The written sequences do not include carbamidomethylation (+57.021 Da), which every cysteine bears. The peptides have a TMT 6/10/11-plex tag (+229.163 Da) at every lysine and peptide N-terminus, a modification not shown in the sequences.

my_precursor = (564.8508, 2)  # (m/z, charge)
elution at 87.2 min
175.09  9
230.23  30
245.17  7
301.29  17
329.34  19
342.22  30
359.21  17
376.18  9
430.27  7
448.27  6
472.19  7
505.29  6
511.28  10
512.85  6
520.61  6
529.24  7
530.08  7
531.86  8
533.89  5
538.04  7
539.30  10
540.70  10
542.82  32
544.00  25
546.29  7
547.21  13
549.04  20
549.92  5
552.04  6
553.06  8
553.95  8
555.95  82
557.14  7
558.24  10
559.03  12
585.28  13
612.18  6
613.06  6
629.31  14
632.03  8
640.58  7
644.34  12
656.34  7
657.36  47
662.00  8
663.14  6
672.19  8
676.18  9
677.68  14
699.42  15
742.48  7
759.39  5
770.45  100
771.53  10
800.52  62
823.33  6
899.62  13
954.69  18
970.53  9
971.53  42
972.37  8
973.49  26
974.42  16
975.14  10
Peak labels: 175.09: y1, 430.27: y4, 558.24: y5, 657.36: y6, 329.34: y6(2+), 770.45: y7, 472.19: b2, 699.42: b4, 954.69: b7, 342.22: y3-17, 742.48: a5, 359.21: b1 or y3, 555.95: p-18(2+), 771.53: y7+i
Ranking:
1. ELVQALAR - 95%
PTMs: only the fixed ones | Mass error: +0.4 ppm | Matched intensity: 38% | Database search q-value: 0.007 | Protein match: Uncharacterized protein (PAPYR_942, A0ABQ8UZV1) | Residues: 370-377

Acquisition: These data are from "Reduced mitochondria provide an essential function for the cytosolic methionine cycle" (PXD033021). This one is from Paratrimastix pyriformis. Conditions of this sample: material: cells; tmt channels: differential centrifugation subcellular fractions (LOPIT). The protease here was trypsin. The spectra come from Orbitrap Fusion, and fragmentation was by CID. Fragment masses are of low resolution, good to about 0.5 m/z.